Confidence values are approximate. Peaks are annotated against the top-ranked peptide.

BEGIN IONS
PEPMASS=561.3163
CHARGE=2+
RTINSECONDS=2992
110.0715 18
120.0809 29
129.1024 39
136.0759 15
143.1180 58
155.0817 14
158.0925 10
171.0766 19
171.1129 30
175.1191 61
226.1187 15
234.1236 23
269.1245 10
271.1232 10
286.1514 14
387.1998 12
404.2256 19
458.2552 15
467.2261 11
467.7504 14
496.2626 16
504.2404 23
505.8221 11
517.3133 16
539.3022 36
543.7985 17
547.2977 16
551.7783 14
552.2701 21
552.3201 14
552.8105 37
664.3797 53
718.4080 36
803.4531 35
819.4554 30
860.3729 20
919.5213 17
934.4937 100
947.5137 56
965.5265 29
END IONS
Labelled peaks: 120.0809 [immonium F], 143.1180 [a2], 158.0925 [y1-NH3], 171.1129 [b2], 175.1191 [y1], 286.1514 [y2-NH3], 387.1998 [y3-NH3], 404.2256 [y3], 458.2552 [b4], 467.7504 [y7-NH3++], 517.3133 [y4], 664.3797 [y5], 718.4080 [b6], 803.4531 [y6-NH3], 819.4554 [b7], 919.5213 [a8], 934.4937 [y7-NH3], 947.5137 [b8]
What it could be:
  AVMRFLTQR (0.99)
Elemental formula: C49H84N16O12S
Calculated monoisotopic mass: 1120.6175 Da
Precursor error: +0.5 ppm
Intensity explained: 58%
Stretches of unproven order: A1-V2, M3-R4

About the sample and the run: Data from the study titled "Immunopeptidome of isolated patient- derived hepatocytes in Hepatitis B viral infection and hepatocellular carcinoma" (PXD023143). The sample originates from Homo sapiens. Sample details: extract: HLA-I bound peptides (immunoprecipitation). Protease: none. Data were collected with HCD fragmentation on Orbitrap Fusion Lumos.